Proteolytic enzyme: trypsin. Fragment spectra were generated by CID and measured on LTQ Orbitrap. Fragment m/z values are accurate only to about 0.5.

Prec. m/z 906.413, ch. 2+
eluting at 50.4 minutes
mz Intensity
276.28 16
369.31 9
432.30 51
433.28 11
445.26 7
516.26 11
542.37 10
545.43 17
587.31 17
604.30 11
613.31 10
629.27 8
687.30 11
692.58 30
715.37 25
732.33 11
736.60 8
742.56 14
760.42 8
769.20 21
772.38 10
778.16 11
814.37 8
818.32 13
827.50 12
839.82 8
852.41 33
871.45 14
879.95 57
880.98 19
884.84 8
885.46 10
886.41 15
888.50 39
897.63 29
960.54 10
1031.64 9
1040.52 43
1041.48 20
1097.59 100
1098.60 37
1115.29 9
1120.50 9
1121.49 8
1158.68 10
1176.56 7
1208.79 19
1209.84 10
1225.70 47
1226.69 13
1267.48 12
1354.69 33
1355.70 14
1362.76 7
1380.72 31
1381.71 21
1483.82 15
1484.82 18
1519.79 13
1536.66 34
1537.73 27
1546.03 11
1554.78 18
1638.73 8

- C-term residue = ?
  R (arginine).

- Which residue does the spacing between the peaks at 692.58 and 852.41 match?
  Between the peaks lies a gap of 159.83, matching cysteine (C) with carbamidomethylation, for which the residue mass is 160.03.

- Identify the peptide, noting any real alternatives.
  AWAEEQGMGC[Carbamidomethyl]FLGVTR
Chance of being right: 99%

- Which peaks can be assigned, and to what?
  y10+ 1097.59, y4+ 432.30, y11+ 1225.70, y9+ 1040.52, y10+ iso1 1098.60, b14+ 1536.66, y7+ 852.41, y12+ 1354.69, b12+ 1380.72, y6+ 692.58, parent-H2O++ 897.63, b6+ 715.37, b12+ iso1 1381.71, y9+ iso1 1041.48, y14+ 1554.78, y5+ 545.43, b5+ 587.31, y2+ 276.28, y13+ 1483.82, b8-NH3+ 886.41, y12+ iso1 1355.70, y13++ 742.56, b14-NH3+ 1519.79, y11+ iso1 1226.69, b11+ 1267.48, y14++ 778.16, a6+ 687.30, y4+ iso1 433.28, b8-H2O+ 885.46, b7+ 772.38, b9+ 960.54, y11++ 613.31, b10+ 1120.50, b12-H2O+ 1362.76